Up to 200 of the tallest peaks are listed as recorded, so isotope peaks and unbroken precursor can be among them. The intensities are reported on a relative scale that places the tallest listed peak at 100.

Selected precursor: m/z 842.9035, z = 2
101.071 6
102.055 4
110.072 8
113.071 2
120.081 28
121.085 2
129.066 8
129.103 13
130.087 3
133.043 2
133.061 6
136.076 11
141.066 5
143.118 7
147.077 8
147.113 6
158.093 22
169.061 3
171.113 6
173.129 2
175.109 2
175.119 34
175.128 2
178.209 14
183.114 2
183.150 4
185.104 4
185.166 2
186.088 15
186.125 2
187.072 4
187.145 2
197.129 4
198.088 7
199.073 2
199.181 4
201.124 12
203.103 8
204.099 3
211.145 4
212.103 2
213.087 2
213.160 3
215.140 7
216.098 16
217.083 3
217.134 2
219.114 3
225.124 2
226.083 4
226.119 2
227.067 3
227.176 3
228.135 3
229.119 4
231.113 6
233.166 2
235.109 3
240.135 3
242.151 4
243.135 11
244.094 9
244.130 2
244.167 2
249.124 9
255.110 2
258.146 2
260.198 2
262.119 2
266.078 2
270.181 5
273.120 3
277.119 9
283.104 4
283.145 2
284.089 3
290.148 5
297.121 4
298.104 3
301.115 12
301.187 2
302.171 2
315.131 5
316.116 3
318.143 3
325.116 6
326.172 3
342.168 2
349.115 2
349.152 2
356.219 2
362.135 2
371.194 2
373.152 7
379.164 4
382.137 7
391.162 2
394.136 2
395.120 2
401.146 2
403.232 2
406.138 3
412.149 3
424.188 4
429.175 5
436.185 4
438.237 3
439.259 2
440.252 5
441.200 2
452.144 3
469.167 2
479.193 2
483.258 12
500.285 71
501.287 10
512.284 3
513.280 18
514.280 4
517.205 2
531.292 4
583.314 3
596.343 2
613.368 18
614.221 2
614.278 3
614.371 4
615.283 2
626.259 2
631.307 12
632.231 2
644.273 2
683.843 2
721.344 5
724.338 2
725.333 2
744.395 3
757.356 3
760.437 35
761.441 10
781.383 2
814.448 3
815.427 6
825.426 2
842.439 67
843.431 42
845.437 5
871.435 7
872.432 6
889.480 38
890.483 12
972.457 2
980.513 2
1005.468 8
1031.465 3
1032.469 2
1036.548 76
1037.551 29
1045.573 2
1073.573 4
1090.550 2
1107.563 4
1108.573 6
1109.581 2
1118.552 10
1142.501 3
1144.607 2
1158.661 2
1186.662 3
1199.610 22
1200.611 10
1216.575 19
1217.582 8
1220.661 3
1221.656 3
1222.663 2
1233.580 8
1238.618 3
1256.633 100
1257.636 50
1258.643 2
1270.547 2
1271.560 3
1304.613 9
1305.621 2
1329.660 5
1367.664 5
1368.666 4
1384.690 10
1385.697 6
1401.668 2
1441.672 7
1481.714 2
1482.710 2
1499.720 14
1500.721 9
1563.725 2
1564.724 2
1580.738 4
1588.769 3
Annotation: 175.119 (y1), 290.148 (y2), 403.232 (y3), 500.285 (y4), 613.368 (y5), 760.437 (y6), 889.480 (y7), 1036.548 (y8), 1199.610 (y9), 1256.633 (y10), 1384.690 (y11), 1499.720 (y12), 186.088 (b2), 301.115 (b3), 429.175 (b4), 483.258 (y4-NH3), 596.343 (y5-NH3), 1238.618 (y10-H2O), 1367.664 (y11-NH3), 683.843 (y11-H2O++), 1481.714 (y12-H2O), 169.061 (b2-NH3), 283.104 (b3-H2O), 284.089 (b3-NH3), 412.149 (b4-NH3), 469.167 (b5-NH3), 632.231 (b6-NH3), 158.093 (a2), 273.120 (a3), 183.150 (int(LP-CO)), 187.072 (int(AN[+0.9840])), 201.124 (int(ID-CO)), 211.145 (int(LP)), 216.098 (int(N[+0.9840]Q-CO)), 229.119 (int(ID)), 244.094 (int(N[+0.9840]Q)), 249.124 (int(FE-CO)), 277.119 (int(FE)), 315.131 (int(AN[+0.9840]Q)), 326.172 (int(PID)), 349.152 (int(QGY)), 424.188 (int(FEF)), 439.259 (int(LPID)), 101.071 (imm. Q), 102.055 (imm. E), 120.081 (imm. F), 136.076 (imm. Y), 121.085 (imm. F isotope), 501.287 (y4 isotope), 614.371 (y5 isotope), 761.441 (y6 isotope), 890.483 (y7 isotope), 1037.551 (y8 isotope), 1200.611 (y9 isotope), 1257.636 (y10 isotope), 1258.643 (y10 2nd isotope), 1368.666 (y11-NH3 isotope), 1385.697 (y11 isotope), 1482.710 (y12-H2O isotope), 1500.721 (y12 isotope)
Best match: NAN[+0.9840]QGYFEFLPIDR
Confidence in the match: 98%
Bond coverage: 12 of 13
Neutral mass: 1683.792 Da
Order taken from the database: N1-A2

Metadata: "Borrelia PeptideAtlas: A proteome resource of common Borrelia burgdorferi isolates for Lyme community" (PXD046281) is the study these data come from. Taxonomy: Borreliella burgdorferi. The sample: run type: fraction series; strain: B31-5A4; extract: total proteome, high pH reversed-phase fractionation; fraction: fraction 14.